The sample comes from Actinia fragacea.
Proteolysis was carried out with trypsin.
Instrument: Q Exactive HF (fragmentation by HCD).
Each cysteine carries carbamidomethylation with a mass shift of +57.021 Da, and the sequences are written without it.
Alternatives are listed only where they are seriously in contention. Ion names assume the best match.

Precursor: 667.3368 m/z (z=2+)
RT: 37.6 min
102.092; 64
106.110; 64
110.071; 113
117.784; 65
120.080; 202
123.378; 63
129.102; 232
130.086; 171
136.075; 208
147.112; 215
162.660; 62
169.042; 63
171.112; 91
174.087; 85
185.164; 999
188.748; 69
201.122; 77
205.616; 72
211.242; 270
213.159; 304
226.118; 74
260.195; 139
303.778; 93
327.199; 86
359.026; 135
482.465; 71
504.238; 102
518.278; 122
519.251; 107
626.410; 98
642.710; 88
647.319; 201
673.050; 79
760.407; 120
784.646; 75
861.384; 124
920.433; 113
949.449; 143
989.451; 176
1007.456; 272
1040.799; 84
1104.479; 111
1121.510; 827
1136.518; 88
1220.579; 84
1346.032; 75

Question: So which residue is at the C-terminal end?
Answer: It is lysine (K).

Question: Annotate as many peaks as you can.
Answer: 147.112 y1, 260.195 y2, 518.278 y4, 647.319 y5, 760.407 y6, 920.433 y7, 1007.456 y8, 504.238 y8^2, 1121.510 y9, 1220.579 y10, 213.159 b2, 327.199 b3, 129.102 y1-H2O, 130.086 y1-NH3, 989.451 y8-H2O, 1104.479 y9-NH3, 185.164 a2

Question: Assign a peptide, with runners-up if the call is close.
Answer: LVNSCLEEEIK, probability 0.99

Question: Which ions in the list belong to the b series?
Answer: b2 and b3.